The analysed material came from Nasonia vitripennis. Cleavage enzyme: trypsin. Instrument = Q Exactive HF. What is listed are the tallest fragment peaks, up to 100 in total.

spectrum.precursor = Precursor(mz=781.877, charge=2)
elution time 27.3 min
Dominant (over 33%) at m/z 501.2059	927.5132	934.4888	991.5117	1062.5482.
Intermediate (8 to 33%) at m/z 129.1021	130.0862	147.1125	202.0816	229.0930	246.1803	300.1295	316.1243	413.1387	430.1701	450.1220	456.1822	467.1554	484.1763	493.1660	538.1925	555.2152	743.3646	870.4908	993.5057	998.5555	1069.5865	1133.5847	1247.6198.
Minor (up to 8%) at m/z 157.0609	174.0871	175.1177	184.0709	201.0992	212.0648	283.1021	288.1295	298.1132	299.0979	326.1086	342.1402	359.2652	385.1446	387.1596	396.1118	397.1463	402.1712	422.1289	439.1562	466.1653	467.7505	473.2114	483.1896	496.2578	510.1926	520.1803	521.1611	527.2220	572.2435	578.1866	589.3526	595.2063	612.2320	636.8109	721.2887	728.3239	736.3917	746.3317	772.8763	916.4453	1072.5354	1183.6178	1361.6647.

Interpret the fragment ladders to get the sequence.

The precursor ion (m/z 781.877, charge 2+) has a neutral mass of 1561.739 Da.

Reading from the C-terminal end, the y series starts at water plus a proton (19.018):
y1 147.1125: +128.0947 = K
y2 246.1803: +99.0678 = V
y3 359.2652: +113.0849 = L/I
y5 589.3526: +230.0874 = a gap that fits E + T (order open)
y6 736.3917: +147.0391 = M(+15.99)
y8 934.4888: +198.0971 = a gap that fits P + T (order open)
y9 991.5117: +57.0229 = G
y10 1062.5482: +71.0365 = A
y11 1133.5847: +71.0365 = A
y12 1247.6198: +114.0351 = N
y13 1361.6647: +114.0449 = N
From: last y ion; to: whole peptide (MH+); difference: 201.08 = a gap that fits N + S (order open)

b ladder, starting at 1.007 for a proton, read from the N-terminus:
b2 202.0816: +201.0743 = a gap that fits N + S (order open)
b3 316.1243: +114.0427 = N
b4 430.1701: +114.0458 = N
b5 501.2059: +71.0358 = A
b6 572.2435: +71.0376 = A

From these steps alone: (201.0743 Da)NNAAG(198.0971 Da)M(+15.99)(230.0874 Da)LVK. I and L are not distinguished.

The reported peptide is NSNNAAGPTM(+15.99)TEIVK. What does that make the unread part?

NS accounts for the 201.0743 gap (calc. 201.075).
PT accounts for the 198.0971 gap (calc. 198.100).
TE accounts for the 230.0874 gap (calc. 230.090).
The whole peptide comes to 1561.741 Da, against 1561.739 measured.

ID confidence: almost certain, 99%
Fragment ions:
129.1021,y1-H2O
130.0862,y1-NH3
147.1125,y1
174.0871,a2
184.0709,b2-H2O
201.0992,NN-CO internal
202.0816,b2
229.0930,NN internal
246.1803,y2
288.1295,a3
298.1132,b3-H2O
299.0979,b3-NH3
300.1295,NNA internal
316.1243,b3
359.2652,y3
387.1596,SNNA internal
402.1712,a4
413.1387,b4-NH3
430.1701,b4
467.7505,y8²⁺
473.2114,a5
483.1896,b5-H2O
484.1763,b5-NH3
496.2578,y9²⁺
501.2059,b5
555.2152,b6-NH3
572.2435,b6
589.3526,y5
612.2320,b7-NH3
736.3917,y6
772.8763,parent-H2O²⁺
870.4908,y8-CH4SO
927.5132,y9-CH4SO
934.4888,y8
991.5117,y9
998.5555,y10-CH4SO
1062.5482,y10
1069.5865,y11-CH4SO
1133.5847,y11
1247.6198,y12
1361.6647,y13